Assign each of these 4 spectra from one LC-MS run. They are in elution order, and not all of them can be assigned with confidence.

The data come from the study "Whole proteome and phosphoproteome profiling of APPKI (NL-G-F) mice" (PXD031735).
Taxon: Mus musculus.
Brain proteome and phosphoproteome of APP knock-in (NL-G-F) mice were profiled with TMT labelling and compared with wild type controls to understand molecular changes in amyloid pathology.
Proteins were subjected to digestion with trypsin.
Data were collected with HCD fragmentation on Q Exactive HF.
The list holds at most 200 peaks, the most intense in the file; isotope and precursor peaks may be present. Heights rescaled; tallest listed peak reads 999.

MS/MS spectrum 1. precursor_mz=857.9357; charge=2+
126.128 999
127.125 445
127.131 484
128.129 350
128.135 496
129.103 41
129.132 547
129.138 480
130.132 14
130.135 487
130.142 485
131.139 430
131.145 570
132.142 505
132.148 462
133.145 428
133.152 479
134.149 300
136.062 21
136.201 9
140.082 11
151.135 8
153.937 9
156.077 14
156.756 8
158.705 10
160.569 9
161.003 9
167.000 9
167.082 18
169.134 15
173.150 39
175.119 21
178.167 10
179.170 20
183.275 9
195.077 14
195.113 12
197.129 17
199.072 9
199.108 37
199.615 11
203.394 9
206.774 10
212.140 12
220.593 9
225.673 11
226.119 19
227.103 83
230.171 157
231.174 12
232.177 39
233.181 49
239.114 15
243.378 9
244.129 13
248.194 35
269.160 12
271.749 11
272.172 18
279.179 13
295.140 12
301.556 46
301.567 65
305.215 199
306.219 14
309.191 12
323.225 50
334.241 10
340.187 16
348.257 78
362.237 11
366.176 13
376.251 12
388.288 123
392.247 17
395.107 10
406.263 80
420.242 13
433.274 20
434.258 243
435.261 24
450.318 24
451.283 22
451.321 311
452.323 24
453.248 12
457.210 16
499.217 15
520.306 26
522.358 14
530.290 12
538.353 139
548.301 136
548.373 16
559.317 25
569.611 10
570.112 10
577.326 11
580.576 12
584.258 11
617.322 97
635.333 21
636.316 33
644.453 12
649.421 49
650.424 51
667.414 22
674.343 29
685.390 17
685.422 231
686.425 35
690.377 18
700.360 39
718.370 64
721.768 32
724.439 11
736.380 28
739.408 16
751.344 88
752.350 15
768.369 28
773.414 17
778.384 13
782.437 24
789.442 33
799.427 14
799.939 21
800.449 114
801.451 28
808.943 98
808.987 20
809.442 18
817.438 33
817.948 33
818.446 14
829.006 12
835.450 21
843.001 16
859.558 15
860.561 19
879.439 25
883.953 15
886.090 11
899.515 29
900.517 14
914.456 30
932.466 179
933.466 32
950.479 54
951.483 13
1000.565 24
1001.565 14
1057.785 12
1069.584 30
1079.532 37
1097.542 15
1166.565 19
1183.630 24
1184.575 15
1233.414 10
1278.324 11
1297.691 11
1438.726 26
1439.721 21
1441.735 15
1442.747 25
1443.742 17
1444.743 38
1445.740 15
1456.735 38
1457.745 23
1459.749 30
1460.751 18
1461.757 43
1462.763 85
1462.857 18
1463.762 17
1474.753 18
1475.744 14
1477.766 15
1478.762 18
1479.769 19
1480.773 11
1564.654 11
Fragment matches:
451.321 y1
538.353 y2
685.422 y3
800.449 y4
899.515 y5
434.258 b1
548.301 b2
635.333 b3
667.414 y3-H2O
782.437 y4-H2O
1069.584 y7-H3PO4
1183.630 y8-H3PO4
530.290 b2-H2O
617.322 b3-H2O
718.370 b4-H3PO4
817.438 b5-H3PO4
932.466 b6-H3PO4
1079.532 b7-H3PO4
1166.565 b8-H3PO4
406.263 a1
520.306 a2
808.943 p-H3PO4^2
305.215 tag ion
126.128 tag reporter
127.125 tag reporter
127.131 tag reporter
128.129 tag reporter
128.135 tag reporter
129.132 tag reporter
129.138 tag reporter
130.132 tag reporter
130.135 tag reporter
130.142 tag reporter
131.139 tag reporter
131.145 tag reporter
132.142 tag reporter
132.148 tag reporter
133.145 tag reporter
133.152 tag reporter
134.149 tag reporter
306.219 tag ion isotope
435.261 b1 isotope
452.323 y1 isotope
686.425 y3 isotope
801.451 y4 isotope
809.442 p-H3PO4^2 isotope
818.446 b5-H3PO4 isotope
900.517 y5 isotope
933.466 b6-H3PO4 isotope
Candidate peptides:
1) (+304.21)-ENST(+79.97)VDFSK(+304.21) - tentative
2) (+304.21)-ENS(+79.97)TVDFSK(+304.21) - tentative

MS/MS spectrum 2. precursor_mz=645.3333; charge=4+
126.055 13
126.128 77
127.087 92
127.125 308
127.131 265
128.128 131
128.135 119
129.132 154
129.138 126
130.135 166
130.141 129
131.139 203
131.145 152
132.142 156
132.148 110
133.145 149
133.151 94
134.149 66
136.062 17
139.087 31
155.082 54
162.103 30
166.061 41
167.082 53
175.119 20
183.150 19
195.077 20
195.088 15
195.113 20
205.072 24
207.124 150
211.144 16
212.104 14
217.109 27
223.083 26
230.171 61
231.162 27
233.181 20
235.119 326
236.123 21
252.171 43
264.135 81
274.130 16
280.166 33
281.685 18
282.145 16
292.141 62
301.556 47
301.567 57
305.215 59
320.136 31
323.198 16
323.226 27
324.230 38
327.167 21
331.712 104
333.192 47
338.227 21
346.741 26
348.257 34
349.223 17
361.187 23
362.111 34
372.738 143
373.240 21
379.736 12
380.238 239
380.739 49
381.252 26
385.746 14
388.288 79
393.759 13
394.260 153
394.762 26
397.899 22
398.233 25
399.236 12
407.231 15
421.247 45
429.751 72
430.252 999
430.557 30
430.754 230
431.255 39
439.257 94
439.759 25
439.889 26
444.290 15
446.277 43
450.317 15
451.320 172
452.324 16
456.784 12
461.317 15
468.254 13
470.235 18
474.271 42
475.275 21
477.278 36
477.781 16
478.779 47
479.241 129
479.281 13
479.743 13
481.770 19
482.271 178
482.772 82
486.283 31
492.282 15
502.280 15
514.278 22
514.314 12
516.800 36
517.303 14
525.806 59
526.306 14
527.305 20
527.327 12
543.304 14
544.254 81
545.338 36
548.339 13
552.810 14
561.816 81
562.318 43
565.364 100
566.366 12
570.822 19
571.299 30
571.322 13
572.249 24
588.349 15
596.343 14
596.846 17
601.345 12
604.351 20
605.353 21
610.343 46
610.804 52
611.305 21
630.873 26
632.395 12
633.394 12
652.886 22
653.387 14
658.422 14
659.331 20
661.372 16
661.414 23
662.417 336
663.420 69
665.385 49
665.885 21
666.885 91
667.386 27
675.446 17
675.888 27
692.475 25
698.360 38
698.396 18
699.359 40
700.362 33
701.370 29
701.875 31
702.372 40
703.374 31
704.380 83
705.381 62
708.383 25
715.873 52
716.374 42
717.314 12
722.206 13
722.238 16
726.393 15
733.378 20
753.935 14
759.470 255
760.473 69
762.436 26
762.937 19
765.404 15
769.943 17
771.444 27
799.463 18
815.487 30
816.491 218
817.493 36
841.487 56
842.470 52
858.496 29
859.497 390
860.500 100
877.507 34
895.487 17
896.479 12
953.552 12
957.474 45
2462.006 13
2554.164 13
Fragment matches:
451.320 y1
565.364 y2
662.417 y3
331.712 y3^2
759.470 y4
380.238 y4^2
816.491 y5
953.552 y6
477.278 y6^2
525.806 y7^2
630.873 y9^2
461.317 b1
231.162 b1^2
281.685 b2^2
675.446 b3
338.227 b3^2
957.474 b5
479.241 b5^2
548.339 y2-NH3
323.198 y3-NH3^2
799.463 y5-NH3
665.385 y10-H3PO4^2
762.436 y12-H3PO4^2
545.338 b2-NH3
658.422 b3-NH3
372.738 b4-H3PO4^2
859.497 b5-H3PO4
430.252 b5-H3PO4^2
470.235 b5-H2O^2
478.779 b6-H3PO4^2
527.305 b7-H3PO4^2
610.804 b8-H3PO4^2
659.331 b9-H3PO4^2
715.873 b10-H3PO4^2
127.087 internal-GP-CO
155.082 internal-GP
183.150 internal-PL-CO
195.088 internal-HG
195.113 internal-PP
207.124 internal-PH-CO
211.144 internal-PL
212.104 internal-PN
235.119 internal-PH
292.141 internal-PHG
362.111 internal-PPS(+79.97)
502.280 internal-PLPHG
572.249 internal-PPS(+79.97)PL
305.215 tag ion
126.128 tag reporter
127.125 tag reporter
127.131 tag reporter
128.128 tag reporter
128.135 tag reporter
129.132 tag reporter
129.138 tag reporter
130.135 tag reporter
130.141 tag reporter
131.139 tag reporter
131.145 tag reporter
132.142 tag reporter
132.148 tag reporter
133.145 tag reporter
133.151 tag reporter
134.149 tag reporter
236.123 internal-PH isotope
373.240 b4-H3PO4^2 isotope
380.739 y4^2 isotope
430.754 b5-H3PO4^2 isotope
431.255 b5-H3PO4^2 2nd isotope
452.324 y1 isotope
477.781 y6^2 isotope
479.281 b6-H3PO4^2 isotope
479.743 b5^2 isotope
526.306 y7^2 isotope
566.366 y2 isotope
611.305 b8-H3PO4^2 isotope
663.420 y3 isotope
665.885 y10-H3PO4^2 isotope
716.374 b10-H3PO4^2 isotope
760.473 y4 isotope
762.937 y12-H3PO4^2 isotope
817.493 y5 isotope
860.500 b5-H3PO4 isotope
Candidate peptides:
1) (+304.21)-RTLS(+79.97)DPPS(+79.97)PLPHGPPNK(+304.21) - firm
Modified residues: a TMTpro tag on the N-terminus, phosphorylation on S4, phosphorylation on S8 and a TMTpro tag on K17
Elemental formula: C96[13C]14H180N26[15N]4O36P2
From protein: Arf-GAP with SH3 domain, ANK repeat and PH domain-containing protein 1 (Asap1, Q9QWY8)
Position in protein: 851-867

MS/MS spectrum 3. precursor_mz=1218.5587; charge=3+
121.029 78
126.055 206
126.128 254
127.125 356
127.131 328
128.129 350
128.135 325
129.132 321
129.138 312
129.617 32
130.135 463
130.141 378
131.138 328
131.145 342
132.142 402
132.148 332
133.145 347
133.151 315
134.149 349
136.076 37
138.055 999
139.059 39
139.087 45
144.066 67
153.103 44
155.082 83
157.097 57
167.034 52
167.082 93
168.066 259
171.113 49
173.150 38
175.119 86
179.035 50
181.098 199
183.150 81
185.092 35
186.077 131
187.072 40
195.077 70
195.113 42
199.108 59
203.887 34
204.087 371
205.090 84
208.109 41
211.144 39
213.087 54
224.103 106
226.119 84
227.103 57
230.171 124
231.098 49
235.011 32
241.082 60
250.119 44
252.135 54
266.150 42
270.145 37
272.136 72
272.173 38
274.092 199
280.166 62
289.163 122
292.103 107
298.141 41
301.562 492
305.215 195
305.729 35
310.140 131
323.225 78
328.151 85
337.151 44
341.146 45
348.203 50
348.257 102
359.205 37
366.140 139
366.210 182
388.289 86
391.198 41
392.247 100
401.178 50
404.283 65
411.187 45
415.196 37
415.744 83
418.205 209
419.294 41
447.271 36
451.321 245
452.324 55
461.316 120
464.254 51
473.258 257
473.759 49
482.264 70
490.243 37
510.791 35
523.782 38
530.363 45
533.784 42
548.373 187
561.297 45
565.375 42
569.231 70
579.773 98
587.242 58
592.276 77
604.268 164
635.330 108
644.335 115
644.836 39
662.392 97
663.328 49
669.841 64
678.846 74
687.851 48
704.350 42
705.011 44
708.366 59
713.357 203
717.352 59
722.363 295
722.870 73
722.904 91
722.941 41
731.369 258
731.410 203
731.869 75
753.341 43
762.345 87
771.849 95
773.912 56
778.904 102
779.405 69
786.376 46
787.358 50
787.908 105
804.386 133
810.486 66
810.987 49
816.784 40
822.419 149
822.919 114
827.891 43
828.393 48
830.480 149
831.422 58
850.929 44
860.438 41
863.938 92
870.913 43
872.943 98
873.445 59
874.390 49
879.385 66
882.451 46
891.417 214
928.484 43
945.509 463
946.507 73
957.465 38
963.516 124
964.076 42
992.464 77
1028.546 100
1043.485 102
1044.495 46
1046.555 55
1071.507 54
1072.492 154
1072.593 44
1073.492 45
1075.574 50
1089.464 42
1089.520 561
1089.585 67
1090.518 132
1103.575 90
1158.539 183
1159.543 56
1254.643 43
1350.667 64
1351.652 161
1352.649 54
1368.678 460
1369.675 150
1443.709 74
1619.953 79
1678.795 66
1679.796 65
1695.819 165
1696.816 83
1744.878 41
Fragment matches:
289.163 y2
418.205 y3
604.268 y5
717.352 y6
804.386 y7
891.417 y8
992.464 y9
1089.520 y10
461.316 b1
662.392 b3
415.196 b4^2
1043.485 b6
272.136 y2-NH3
401.178 y3-NH3
587.242 y5-NH3
786.376 y7-H2O
787.358 y7-NH3
874.390 y8-NH3
1071.507 y10-H2O
1072.492 y10-NH3
1158.539 y11-H3PO4
579.773 y11-H3PO4^2
1368.678 y13-H3PO4
1695.819 y16-H3PO4
731.410 b4-H3PO4
366.210 b4-H3PO4^2
830.480 b5-H3PO4
415.744 b5-H3PO4^2
945.509 b6-H3PO4
473.258 b6-H3PO4^2
1046.555 b7-H3PO4
523.782 b7-H3PO4^2
1103.575 b8-H3PO4
592.276 b8-H2O^2
644.335 b10-H3PO4^2
687.851 b11-H3PO4^2
731.369 b12-H3PO4^2
771.849 b12-NH3^2
787.908 b13-H3PO4^2
827.891 b13-H2O^2
831.422 b14-H3PO4^2
310.140 internal-PTE-H2O
328.151 internal-PTE
305.215 tag ion
126.128 tag reporter
127.125 tag reporter
127.131 tag reporter
128.129 tag reporter
128.135 tag reporter
129.132 tag reporter
129.138 tag reporter
130.135 tag reporter
130.141 tag reporter
131.138 tag reporter
131.145 tag reporter
132.142 tag reporter
132.148 tag reporter
133.145 tag reporter
133.151 tag reporter
134.149 tag reporter
473.759 b6-H3PO4^2 isotope
644.836 b10-H3PO4^2 isotope
731.869 b12-H3PO4^2 isotope
828.393 b13-H2O^2 isotope
946.507 b6-H3PO4 isotope
1044.495 b6 isotope
1073.492 y10-NH3 isotope
1090.518 y10 isotope
1159.543 y11-H3PO4 isotope
1369.675 y13-H3PO4 isotope
1696.816 y16-H3PO4 isotope
Candidate peptides:
1) (+304.21)-RSNS(+79.97)VDTGPSSSLSTPTEPLS(+79.97)PTSSLGEERN - good
2) (+304.21)-RS(+79.97)NSVDTGPSSSLSTPTEPLS(+79.97)PTSSLGEERN - speculative
Modified residues: a TMTpro tag on the N-terminus, phosphorylation on S4 and phosphorylation on S21
Elemental formula: C137[13C]7H240N40[15N]2O64P2
From protein: Glycogen [starch] synthase, muscle (Gys1, Q9Z1E4)
Position in protein: 708-738

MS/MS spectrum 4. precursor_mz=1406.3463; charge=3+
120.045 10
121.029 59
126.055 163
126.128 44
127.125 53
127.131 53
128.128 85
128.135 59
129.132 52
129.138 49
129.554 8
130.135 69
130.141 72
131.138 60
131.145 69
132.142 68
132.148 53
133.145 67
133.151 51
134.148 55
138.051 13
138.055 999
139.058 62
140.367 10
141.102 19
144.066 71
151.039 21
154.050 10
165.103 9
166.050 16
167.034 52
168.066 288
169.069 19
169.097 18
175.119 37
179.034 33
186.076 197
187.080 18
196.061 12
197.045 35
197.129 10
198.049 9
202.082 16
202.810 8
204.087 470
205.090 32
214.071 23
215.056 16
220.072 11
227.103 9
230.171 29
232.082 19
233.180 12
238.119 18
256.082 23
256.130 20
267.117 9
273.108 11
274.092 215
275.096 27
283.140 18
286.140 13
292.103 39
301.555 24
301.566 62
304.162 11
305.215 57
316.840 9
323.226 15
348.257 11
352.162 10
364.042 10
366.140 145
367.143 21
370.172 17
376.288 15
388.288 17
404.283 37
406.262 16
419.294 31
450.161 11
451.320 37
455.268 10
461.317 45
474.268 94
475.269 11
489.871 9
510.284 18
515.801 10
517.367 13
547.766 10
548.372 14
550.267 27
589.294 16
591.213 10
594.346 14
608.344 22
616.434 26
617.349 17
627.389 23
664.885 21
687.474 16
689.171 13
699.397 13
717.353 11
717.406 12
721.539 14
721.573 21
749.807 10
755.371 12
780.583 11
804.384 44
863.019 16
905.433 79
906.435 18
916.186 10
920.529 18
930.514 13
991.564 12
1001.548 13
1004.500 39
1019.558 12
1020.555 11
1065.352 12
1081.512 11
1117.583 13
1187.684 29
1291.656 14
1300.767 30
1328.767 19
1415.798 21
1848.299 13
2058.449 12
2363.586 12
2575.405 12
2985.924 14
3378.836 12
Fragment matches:
175.119 y1
304.162 y2
474.268 y4
589.294 y5
717.353 y6
804.384 y7
905.433 y8
1004.500 y9
1117.583 y10
1291.656 y12
461.317 b1
627.389 b3-H2O
1019.558 b7-H3PO4
510.284 b7-H3PO4^2
550.267 b7-H2O^2
608.344 b9-H3PO4^2
1328.767 b10-H3PO4
664.885 b10-H3PO4^2
1415.798 b11-H3PO4
305.215 tag ion
126.128 tag reporter
127.125 tag reporter
127.131 tag reporter
128.128 tag reporter
128.135 tag reporter
129.132 tag reporter
129.138 tag reporter
130.135 tag reporter
130.141 tag reporter
131.138 tag reporter
131.145 tag reporter
132.142 tag reporter
132.148 tag reporter
133.145 tag reporter
133.151 tag reporter
134.148 tag reporter
475.269 y4 isotope
906.435 y8 isotope
1020.555 b7-H3PO4 isotope
Candidate peptides:
1) (+304.21)-RPSFSS(+79.97)APVISPASNSAPANSNSNSNSSLVTSQDAVER - speculative
2) (+304.21)-RPSFS(+79.97)SAPVISPASNSAPANSNSNSNSSLVTSQDAVER - speculative
3) (+304.21)-RPSFSSAPVISPASNSAPANSNSNS(+79.97)NSSLVTSQDAVER - speculative
4) (+304.21)-RPSFSSAPVISPASNSAPANSNS(+79.97)NSNSSLVTSQDAVER - speculative